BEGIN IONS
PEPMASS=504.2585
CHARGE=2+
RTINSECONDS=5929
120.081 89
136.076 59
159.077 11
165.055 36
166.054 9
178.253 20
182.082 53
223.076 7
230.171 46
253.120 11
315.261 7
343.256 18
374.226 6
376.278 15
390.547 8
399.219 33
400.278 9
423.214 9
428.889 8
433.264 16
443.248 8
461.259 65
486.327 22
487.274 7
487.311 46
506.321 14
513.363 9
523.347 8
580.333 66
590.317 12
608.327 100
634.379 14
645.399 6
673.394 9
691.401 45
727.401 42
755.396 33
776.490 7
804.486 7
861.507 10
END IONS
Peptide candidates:
* (+229.16)-SGSFFAY 98%
Modified residues: a TMT 6/10/11-plex tag on the N-terminus; Formula: C46[13C]4H67N8[15N]O13; Theoretical neutral mass: 1006.4963 Da; Explained intensity: 61%; Backbone bonds with an ion: 5 of 6; From protein: Cell division protein (Dhaf_2994, B8FYU4); Position in protein: 226-232; Organism: Desulfitobacterium hafniense; Stretches of unproven order: S1-G2
Marked peaks:
y1	182.08
y2	253.12
b2	374.23
b3	461.26
b4	608.33
b5	755.40
b3-H2O	443.25
b4-H2O	590.32
a3	433.26
a4	580.33
a5	727.40
imm. F	120.08
imm. Y	136.08
intact tag	230.17

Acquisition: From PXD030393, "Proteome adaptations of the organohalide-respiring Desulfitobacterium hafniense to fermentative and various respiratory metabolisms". The sample is from Desulfitobacterium hafniense DCB-2. Recorded for this sample: strain: DCB-2; material: cells; extract: OFF-Gel peptide fraction; fraction: 06. Digestion enzyme: trypsin. The instrument was Orbitrap Fusion Lumos, and the fragmentation method was HCD.